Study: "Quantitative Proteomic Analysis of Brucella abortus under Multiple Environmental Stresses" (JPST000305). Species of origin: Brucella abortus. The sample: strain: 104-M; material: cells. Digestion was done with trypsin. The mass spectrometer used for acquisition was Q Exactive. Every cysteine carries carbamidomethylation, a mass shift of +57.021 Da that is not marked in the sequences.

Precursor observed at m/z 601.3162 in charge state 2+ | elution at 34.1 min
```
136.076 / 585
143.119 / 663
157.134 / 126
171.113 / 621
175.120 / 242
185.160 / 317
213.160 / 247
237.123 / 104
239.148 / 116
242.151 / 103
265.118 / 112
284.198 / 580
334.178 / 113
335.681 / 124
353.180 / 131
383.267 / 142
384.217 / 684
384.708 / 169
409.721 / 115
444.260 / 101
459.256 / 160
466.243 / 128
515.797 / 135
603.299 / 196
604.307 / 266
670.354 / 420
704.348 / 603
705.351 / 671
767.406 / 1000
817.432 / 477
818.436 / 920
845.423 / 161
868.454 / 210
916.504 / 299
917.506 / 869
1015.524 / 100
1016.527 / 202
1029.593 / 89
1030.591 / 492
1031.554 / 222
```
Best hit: GIYTPPETAPR, secure
PTMs: none
Explained intensity: 31%
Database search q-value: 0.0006
From protein: Acetolactate synthase (ilvB, Q57CB8)
Location: 190-200
Measured neutral mass: 1200.618 Da
Order not fixed by the main ion series: G1-I2, P6-E7, T8-P10
Explained peaks:
```
136.076 / 585 [imm(Y)]
143.119 / 663 [a2+]
157.134 / 126 [?]
171.113 / 621 [b2+]
175.120 / 242 [y1+]
185.160 / 317 [?]
213.160 / 247 [?]
237.123 / 104 [?]
239.148 / 116 [?]
242.151 / 103 [?]
265.118 / 112 [?]
284.198 / 580 [?]
334.178 / 113 [b3+]
335.681 / 124 [y6++]
353.180 / 131 [?]
383.267 / 142 [?]
384.217 / 684 [?]
384.708 / 169 [?]
409.721 / 115 [?]
444.260 / 101 [y4+]
459.256 / 160 [?]
466.243 / 128 [?]
515.797 / 135 [?]
603.299 / 196 [?]
604.307 / 266 [?]
670.354 / 420 [y6+]
704.348 / 603 [?]
705.351 / 671 [?]
767.406 / 1000 [y7+]
817.432 / 477 [?]
818.436 / 920 [?]
845.423 / 161 [?]
868.454 / 210 [y8+]
916.504 / 299 [?]
917.506 / 869 [?]
1015.524 / 100 [?]
1016.527 / 202 [?]
1029.593 / 89 [?]
1030.591 / 492 [?]
1031.554 / 222 [?]
```